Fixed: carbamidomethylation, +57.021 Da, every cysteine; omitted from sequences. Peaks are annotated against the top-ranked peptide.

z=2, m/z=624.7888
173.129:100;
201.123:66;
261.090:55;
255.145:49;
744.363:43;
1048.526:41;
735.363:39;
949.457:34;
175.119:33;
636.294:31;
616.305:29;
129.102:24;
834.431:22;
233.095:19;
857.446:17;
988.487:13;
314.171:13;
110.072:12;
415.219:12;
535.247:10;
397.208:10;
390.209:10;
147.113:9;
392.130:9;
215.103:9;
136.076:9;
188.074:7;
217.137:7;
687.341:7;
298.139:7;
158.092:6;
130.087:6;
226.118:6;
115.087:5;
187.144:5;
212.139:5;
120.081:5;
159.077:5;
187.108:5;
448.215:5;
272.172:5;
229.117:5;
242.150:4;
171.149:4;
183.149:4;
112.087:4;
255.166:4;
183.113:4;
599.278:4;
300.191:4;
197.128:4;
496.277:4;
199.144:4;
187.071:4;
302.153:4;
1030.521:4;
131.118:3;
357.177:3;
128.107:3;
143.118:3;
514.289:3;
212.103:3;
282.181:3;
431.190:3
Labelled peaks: 175.119 (y1+) | 390.209 (y4+) | 616.305 (y6+) | 687.341 (y7+) | 744.363 (y8+) | 857.446 (y9+) | 988.487 (y10+) | 261.090 (b2+) | 392.130 (b3+) | 158.092 (y1-NH3+) | 599.278 (y6-NH3+) | 233.095 (a2+) | 226.118 (int. GAP) | 242.150 (int. LGA) | 298.139 (int. APE) | 302.153 (int. MLG) | 112.087 (immonium R-NH3)
Proposed sequence: MEMLGAPEAGSR
Probability correct: 0.99
Modified residues: none
Chemical formula: C50H85N15O18S2
Error: -0.6 ppm
Bonds covered: 7 of 11
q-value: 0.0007
Precursor neutral mass: 1247.563 Da
Order not fixed by the main ion series: M1-E2, P7-E8, A9-S11

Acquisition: Species in the dataset: Spodoptera frugiperda and Trichoplusia ni. Conditions of this sample: strain: Sf21; material: cells; extract: tryptic peptides, high pH reversed-phase prefractionated; method: MaxQuant Andromeda peak list, HCD FTMS. Protease used: trypsin. Charge deconvolution was applied to those fragments whose charge was readable.